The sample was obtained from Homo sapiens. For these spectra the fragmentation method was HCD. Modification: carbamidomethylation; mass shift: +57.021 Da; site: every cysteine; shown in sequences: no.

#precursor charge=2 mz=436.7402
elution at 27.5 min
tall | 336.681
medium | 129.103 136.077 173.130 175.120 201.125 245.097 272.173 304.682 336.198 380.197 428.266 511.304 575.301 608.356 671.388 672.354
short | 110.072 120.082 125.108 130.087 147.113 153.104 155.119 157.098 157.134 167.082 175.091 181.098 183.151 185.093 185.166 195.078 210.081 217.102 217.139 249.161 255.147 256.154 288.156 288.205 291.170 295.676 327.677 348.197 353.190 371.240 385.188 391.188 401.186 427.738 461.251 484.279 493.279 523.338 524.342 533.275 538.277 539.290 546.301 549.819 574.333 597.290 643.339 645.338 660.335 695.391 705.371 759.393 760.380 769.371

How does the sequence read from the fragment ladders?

Since the precursor at m/z 436.7402 has charge 2+, its neutral mass is 871.466 Da.

Here is the y series, read from the C-terminus and starting from water plus a proton (19.018):
y1 175.120: +156.102 = R
y2 272.173: +97.053 = P
y3 371.240: +99.067 = V
y4 428.266: +57.026 = G
y5 575.301: +147.035 = M(+15.99)
y6 672.354: +97.053 = P
y7 759.393: +87.039 = S
Last y ion to whole peptide (MH+): 113.08 = L/I

The matching peptide is LSPM[Oxidation]GVPR; 871.459 Da is its calculated mass. Note that the steps do not separate L from I.

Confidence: very high
Matched peaks: 129.103: int GV-CO | 157.098: int GV | 167.082: int SP-H2O | 173.130: a2 | 175.120: y1 | 185.093: int SP | 201.125: b2 | 217.102: int PM[Oxidation]-CO | 245.097: int PM[Oxidation] | 255.147: y2-NH3 | 256.154: y5-CH4SO(2+) | 272.173: y2 | 288.156: y5(2+) | 304.682: y6-CH4SO(2+) | 336.681: y6(2+) | 348.197: y7-CH4SO(2+) | 371.240: y3 | 380.197: y7(2+) | 401.186: int PM[Oxidation]GV | 427.738: p-H2O(2+) | 428.266: y4 | 511.304: y5-CH4SO | 575.301: y5 | 608.356: y6-CH4SO | 672.354: y6 | 695.391: y7-CH4SO | 759.393: y7